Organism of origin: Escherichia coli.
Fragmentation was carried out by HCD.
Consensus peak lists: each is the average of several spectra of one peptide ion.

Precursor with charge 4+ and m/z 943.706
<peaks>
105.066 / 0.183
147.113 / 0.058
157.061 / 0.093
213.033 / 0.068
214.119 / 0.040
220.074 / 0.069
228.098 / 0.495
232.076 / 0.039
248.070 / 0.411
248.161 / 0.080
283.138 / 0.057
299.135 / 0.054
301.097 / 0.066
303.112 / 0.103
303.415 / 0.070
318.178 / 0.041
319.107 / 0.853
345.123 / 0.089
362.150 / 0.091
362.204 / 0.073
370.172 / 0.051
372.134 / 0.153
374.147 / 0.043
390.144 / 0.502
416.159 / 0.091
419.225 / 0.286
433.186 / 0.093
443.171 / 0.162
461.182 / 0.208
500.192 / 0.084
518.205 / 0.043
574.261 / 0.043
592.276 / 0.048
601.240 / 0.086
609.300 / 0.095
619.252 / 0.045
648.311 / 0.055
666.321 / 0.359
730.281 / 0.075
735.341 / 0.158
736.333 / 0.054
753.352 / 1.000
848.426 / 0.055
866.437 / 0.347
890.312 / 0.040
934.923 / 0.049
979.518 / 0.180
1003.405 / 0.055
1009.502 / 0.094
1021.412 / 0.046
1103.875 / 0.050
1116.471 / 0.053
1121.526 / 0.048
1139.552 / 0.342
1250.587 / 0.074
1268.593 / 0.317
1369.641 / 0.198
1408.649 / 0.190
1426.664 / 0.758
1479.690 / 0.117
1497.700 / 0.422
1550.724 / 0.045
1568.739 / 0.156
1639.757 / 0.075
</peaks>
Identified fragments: b2 +SC(+57.02) 248.070 | b3 +A 319.107 | b4 +A 390.144 | b5 +A 461.182 | b6 +G 518.205 | b7 +T 619.252 | b10 +EC(+57.02)L 1021.412 | b3-18 301.097 | b4-18 372.134 | b5-18 443.171 | b6-18 500.192 | b7-18 601.240 | b8-18 730.281 | b9-18 890.312 | b10-18 1003.405 | a2 220.074 | a4 362.150 | a5 433.186 | internal-AAA 214.119 | internal-C(+57.02)AA 303.112 | internal-C(+57.02)AAA 374.147 | internal-GWGN(+0.98) 416.159
Putative IDs:
* SC(+57.02)AAAGTEC(+57.02)LISGWGN(+0.98)TKSSGSSYPSLLQC(+57.02)LKAPVL, toss-up